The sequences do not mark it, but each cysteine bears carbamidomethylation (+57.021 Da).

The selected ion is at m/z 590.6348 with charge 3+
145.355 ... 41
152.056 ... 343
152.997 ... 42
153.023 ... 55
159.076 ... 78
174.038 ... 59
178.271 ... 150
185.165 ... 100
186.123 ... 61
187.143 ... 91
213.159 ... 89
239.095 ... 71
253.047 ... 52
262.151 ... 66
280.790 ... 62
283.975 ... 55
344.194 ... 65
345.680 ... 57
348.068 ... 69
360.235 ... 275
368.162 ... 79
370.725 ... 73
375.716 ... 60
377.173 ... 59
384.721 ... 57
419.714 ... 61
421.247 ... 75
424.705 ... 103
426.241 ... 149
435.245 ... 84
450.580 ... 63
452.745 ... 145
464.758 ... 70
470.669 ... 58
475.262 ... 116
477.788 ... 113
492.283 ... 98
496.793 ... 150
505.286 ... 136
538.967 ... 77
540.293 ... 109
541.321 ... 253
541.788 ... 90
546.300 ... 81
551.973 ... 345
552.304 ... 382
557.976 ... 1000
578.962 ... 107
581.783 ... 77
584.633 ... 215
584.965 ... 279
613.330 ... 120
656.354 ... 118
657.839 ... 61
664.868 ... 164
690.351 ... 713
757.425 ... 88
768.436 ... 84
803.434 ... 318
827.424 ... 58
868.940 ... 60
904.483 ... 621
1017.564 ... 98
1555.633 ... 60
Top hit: GTGKS[Phospho]NKITITNDKGR, 0.99
Theoretical neutral mass: 1768.8833 Da | Error: -0.4 ppm | Share of listed intensity explained: 51% | Residues the ladder does not order: G1-T2, G3-K4, S5-K7, T11-N12, K14-R16
Marked peaks: y3 360.235, y4 475.262, y6 690.351, y6 2+ 345.680, y7 803.434, y8 904.483, y8 2+ 452.745, y9 1017.564, b2 159.076, b4 344.194, y12-H3PO4 2+ 664.868, y14-H3PO4 2+ 757.425, b7-H2O 2+ 368.162, b8-H3PO4 768.436, b8-H3PO4 2+ 384.721, b8-H2O 2+ 424.705, b9-H3PO4 2+ 435.245, p-H3PO4 3+ 557.976, p-H2O 3+ 584.633, GK internal 186.123, p-H2O 3+ 13C 584.965

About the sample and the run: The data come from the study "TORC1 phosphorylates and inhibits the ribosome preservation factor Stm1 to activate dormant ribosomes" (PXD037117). Species in the dataset: Saccharomyces cerevisiae and Homo sapiens. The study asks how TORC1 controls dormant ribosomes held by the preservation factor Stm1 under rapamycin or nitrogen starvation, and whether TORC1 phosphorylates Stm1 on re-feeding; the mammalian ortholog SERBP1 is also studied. Sample details: extract: phosphopeptides (Fe(III)-IMAC enrichment). The instrument used was Orbitrap Fusion Lumos.